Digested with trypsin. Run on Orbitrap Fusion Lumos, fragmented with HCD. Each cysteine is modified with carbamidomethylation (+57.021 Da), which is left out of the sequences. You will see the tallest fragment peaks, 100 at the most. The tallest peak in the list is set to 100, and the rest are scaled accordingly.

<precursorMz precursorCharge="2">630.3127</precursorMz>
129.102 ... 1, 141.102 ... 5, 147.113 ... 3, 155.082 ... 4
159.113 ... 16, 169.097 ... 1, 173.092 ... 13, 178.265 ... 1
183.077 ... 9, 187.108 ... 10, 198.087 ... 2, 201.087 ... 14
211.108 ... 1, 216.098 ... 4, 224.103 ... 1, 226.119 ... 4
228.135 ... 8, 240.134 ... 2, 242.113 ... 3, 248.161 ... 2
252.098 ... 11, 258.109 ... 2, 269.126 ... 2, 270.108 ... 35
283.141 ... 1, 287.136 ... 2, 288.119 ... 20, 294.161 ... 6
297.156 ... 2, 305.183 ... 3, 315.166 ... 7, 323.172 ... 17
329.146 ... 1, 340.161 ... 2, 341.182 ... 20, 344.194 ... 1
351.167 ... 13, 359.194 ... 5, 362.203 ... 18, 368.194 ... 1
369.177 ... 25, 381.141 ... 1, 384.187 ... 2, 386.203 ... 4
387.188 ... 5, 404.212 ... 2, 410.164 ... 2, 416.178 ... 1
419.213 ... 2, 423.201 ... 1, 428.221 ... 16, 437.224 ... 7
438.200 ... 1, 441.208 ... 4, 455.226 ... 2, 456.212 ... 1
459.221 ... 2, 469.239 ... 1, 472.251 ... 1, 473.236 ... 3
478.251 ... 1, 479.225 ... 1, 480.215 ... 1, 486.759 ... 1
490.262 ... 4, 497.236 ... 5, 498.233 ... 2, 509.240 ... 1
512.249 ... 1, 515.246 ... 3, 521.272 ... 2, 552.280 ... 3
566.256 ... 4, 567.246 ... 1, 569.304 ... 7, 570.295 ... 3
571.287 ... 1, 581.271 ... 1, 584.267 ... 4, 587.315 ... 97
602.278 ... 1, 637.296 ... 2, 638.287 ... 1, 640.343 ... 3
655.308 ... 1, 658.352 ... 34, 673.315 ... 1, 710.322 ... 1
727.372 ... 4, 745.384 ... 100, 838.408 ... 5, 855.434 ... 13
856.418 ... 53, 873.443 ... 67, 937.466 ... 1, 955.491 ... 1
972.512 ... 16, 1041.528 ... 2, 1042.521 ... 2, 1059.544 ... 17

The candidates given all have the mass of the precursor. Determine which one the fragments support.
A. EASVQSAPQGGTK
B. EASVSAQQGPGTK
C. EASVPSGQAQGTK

(A)
Series b and y, matched ions: 20 for A, 14 for B and 11 for C.

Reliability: near certain
Ions assigned: 147.11: y1, 248.16: y2, 305.18: y3, 362.20: y4, 490.26: y5, 587.32: y6, 294.16: y6²⁺, 658.35: y7, 745.38: y8, 873.44: y9, 437.22: y9²⁺, 972.51: y10, 486.76: y10²⁺, 1059.54: y11, 201.09: b2, 288.12: b3, 387.19: b4, 515.25: b5, 602.28: b6, 673.32: b7, 129.10: y1-H2O, 344.19: y4-H2O, 472.25: y5-H2O, 473.24: y5-NH3, 569.30: y6-H2O, 640.34: y7-H2O, 727.37: y8-H2O, 855.43: y9-H2O, 856.42: y9-NH3, 428.22: y9-H2O²⁺, 955.49: y10-NH3, 478.25: y10-NH3²⁺, 1041.53: y11-H2O, 1042.52: y11-NH3, 521.27: y11-H2O²⁺, 183.08: b2-H2O, 270.11: b3-H2O, 369.18: b4-H2O, 497.24: b5-H2O, 584.27: b6-H2O, 655.31: b7-H2O, 173.09: a2, 359.19: a4, 141.10: internal AP-CO, 159.11: internal SV-CO, 169.10: internal AP, 187.11: internal SV, 198.09: internal QS-H2O, 216.10: internal QS, 226.12: internal PQ, 228.14: internal VQ, 269.13: internal QSA-H2O, 283.14: internal PQG, 287.14: internal QSA, 297.16: internal APQ, 315.17: internal SVQ, 340.16: internal PQGG, 384.19: internal QSAP, 386.20: internal ASVQ, 441.21: internal PQGGT